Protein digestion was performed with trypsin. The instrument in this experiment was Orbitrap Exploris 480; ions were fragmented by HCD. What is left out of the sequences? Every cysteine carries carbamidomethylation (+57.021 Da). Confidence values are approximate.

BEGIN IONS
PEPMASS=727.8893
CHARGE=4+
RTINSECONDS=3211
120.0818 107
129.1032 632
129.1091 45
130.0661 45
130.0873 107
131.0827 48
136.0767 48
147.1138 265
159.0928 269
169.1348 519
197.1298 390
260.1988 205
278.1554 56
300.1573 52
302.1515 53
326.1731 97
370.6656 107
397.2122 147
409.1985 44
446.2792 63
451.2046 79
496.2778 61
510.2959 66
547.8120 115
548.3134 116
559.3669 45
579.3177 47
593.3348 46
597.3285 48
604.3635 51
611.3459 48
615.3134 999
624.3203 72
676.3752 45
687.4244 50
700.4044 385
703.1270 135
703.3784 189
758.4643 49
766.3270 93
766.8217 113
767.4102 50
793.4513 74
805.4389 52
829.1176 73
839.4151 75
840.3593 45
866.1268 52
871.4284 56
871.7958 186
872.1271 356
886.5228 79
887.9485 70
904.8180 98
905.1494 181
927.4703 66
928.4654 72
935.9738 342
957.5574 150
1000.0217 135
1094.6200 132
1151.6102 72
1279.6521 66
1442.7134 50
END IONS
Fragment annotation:
147.1138 → y(1)
260.1988 → y(2)
446.2792 → y(3)
559.3669 → y(4)
687.4244 → y(5)
758.4643 → y(6)
886.5228 → y(7)
957.5574 → y(8)
1094.6200 → y(9)
547.8120 → y(9)²⁺
935.9738 → y(15)²⁺
624.3203 → y(15)³⁺
1000.0217 → y(16)²⁺
767.4102 → y(19)³⁺
871.7958 → y(22)³⁺
904.8180 → y(23)³⁺
703.1270 → y(24)⁴⁺
197.1298 → b(2)
496.2778 → b(5)
129.1032 → y(1)-H2O
130.0873 → y(1)-NH3
793.4513 → b(8)-H2O
169.1348 → a(2)
300.1573 → int(VEA)
326.1731 → int(PVE)
397.2122 → int(PVEA)
510.2959 → int(PVEAL)
611.3459 → int(PVEALT)
136.0767 → imm(Y)
159.0928 → imm(W)
548.3134 → y(9)²⁺ 13C
703.3784 → y(24)⁴⁺ 13C
872.1271 → y(22)³⁺ 13C
905.1494 → y(23)³⁺ 13C
Possible identities:
  VPVEALTTVKPYCNEIHAQAQLWLK [99%]
Mods: only the fixed ones
Formula: C133H210N34O37S
Theoretical neutral mass: 2907.5317 Da
Mass error: -1.2 ppm
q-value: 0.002
Observed mass: 2907.528 Da